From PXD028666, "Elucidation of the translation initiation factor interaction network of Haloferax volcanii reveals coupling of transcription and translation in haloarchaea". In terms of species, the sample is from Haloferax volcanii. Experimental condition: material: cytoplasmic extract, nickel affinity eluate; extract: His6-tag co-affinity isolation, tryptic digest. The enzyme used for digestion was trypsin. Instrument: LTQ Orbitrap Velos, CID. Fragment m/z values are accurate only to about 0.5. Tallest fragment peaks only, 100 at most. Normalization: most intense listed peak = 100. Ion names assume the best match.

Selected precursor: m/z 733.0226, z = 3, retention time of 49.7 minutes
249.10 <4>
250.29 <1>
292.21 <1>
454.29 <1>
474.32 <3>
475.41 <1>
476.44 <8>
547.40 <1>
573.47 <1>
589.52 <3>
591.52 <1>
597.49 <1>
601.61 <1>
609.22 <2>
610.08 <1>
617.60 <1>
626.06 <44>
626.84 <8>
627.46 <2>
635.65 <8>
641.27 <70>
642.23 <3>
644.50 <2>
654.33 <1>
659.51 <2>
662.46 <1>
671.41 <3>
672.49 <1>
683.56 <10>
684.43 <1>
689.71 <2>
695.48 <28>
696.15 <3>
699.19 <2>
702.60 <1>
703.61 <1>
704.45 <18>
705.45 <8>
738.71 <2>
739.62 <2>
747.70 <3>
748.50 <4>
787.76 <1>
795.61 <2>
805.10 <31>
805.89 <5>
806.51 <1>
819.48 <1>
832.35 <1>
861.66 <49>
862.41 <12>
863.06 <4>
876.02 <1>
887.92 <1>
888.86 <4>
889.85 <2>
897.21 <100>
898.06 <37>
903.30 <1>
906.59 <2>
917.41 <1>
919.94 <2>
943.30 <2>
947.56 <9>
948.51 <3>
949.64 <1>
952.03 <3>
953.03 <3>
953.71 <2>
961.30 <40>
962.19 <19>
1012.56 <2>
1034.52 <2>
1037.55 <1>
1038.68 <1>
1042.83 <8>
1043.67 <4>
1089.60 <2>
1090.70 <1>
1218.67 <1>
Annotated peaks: 249.10 a(2), 476.44 b(4), 589.52 b(5), 626.06 y(11)(2+), 641.27 y(17)(3+), 683.56 y(12)(2+), 695.48 y(18)(3+), 704.45 y(6), 705.45 y(6)+i, 805.10 y(14)(2+), 861.66 y(15)(2+), 897.21 y(16)(2+), 947.56 b(8) or b(17)(2+), 952.03 y(17)-H2O(2+), 961.30 y(17)(2+), 1042.83 y(18)(2+)
Leading candidate: IYKALNEDGRMSDTELGER
ID confidence: secure, 99%
Mods: none
Mass error: -1.0 ppm
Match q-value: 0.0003
Observed mass: 2196.046 Da